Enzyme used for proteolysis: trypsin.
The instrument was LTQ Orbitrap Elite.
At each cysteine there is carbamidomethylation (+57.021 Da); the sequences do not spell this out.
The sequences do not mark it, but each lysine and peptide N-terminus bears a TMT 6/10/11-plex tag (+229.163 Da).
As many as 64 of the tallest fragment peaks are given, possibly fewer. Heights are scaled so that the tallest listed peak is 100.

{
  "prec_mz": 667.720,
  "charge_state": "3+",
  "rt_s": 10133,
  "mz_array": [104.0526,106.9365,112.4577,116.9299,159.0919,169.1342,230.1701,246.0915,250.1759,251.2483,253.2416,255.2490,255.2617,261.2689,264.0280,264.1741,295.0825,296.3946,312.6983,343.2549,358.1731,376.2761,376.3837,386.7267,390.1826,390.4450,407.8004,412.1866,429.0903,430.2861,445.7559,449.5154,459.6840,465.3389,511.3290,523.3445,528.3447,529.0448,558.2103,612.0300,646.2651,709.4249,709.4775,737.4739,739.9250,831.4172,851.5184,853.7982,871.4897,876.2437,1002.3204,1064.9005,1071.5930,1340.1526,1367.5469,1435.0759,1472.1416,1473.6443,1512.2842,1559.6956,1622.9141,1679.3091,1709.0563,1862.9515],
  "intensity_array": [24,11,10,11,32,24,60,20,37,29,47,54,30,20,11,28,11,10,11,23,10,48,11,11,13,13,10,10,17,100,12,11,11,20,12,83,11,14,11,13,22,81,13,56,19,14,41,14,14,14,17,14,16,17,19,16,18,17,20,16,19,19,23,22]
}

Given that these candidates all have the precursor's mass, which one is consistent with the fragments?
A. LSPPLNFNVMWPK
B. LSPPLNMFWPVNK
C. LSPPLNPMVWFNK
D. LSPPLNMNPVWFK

Candidate D: LSPPLNMNPVWFK. Counting the matched b and y ions gives 5 for A, 5 for B, 5 for C and 7 for D.

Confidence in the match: 0.99
Marked peaks: b(2) = 430.2861, y(2) = 523.3445, y(3) = 709.4249, whole tag = 230.1701, b(5) = 737.4739, y(1) = 376.2761, b(6) = 851.5184, immonium W = 159.0919, immonium M = 104.0526, b(1) = 343.2549, a(5) = 709.4775